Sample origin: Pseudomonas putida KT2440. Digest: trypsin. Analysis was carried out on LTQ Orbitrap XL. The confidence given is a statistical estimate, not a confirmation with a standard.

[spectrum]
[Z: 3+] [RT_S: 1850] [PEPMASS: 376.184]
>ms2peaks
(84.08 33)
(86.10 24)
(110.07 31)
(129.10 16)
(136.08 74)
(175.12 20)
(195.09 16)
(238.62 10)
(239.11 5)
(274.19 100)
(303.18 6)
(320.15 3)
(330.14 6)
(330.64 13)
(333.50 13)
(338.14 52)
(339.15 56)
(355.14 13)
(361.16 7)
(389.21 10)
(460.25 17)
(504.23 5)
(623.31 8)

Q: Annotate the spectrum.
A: 175.12 -> y1 +R, 274.19 -> y2 +V, 389.21 -> y3 +D, 460.25 -> y4 +A, 623.31 -> y5 +Y, 333.50 -> y8(3+) +HTH, 504.23 -> b5, 195.09 -> GH internal, 239.11 -> HT internal, 110.07 -> imm H, 136.08 -> imm Y

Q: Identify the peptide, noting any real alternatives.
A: AGHTHYADVR 0.99